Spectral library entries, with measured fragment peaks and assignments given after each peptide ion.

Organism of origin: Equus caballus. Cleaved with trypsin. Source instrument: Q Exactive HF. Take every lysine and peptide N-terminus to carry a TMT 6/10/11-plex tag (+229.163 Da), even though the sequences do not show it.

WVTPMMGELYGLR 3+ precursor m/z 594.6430
120.081 113
136.076 114 imm(Y)
153.102 76
158.092 77 y(1)-NH3
173.149 48
175.119 213 y(1)
183.149 220
187.071 87 int. GE
201.105 61
211.144 111
230.170 625 tag ion
244.165 86
248.180 61
299.681 47
318.111 48 int. MGE
328.197 63 y(3)-NH3
342.184 48
343.124 165
345.224 114 y(3)
376.275 999
388.254 65 a(1)
416.249 218 b(1)
428.214 49
456.208 98
489.359 290
491.259 58 y(4)-NH3
508.287 165 y(4)
515.317 233 b(2)
523.344 134
572.339 73
598.354 284 b(3)-H2O
602.444 142
616.365 353 b(3)
621.371 161 y(5)
733.484 205
750.414 47 y(6)
807.435 248 y(7)
816.465 58 a(5)
844.458 154 b(5)
938.474 119 y(8)
Match confidence: 0.99

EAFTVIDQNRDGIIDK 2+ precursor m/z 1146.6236
176.159 67
188.160 78
230.170 864 tag ion
248.180 85
331.217 187 a(1)
359.212 430 b(1)
376.275 999 y(1)
402.254 110 a(2)
430.249 355 b(2)
491.302 170 y(2)
514.236 67 int. DQNR
549.323 115 a(3)
577.318 305 b(3)
604.386 120 y(3)
634.339 62
635.852 71 y(9)-NH3 2+
644.364 238 y(9) 2+
660.355 101 b(4)-H2O
678.366 339 b(4)
759.424 97 b(5)-H2O
759.890 131 b(11) 2+
774.492 326 y(5)
777.434 254 b(5)
889.518 87 y(6)
890.518 147 b(6)
912.452 200
958.998 296 b(15) 2+
967.529 77 y(15) 2+
968.003 82
1005.544 350 b(7)
1137.628 125 prec-H2O 2+
1270.695 123 y(9)-NH3
1287.721 192 y(9)
1402.748 76 y(10)
1515.833 64 y(11)
1518.773 159 b(11)
1558.782 64
1916.993 251 b(15)
2134.138 114
2135.135 175
Match confidence: 0.99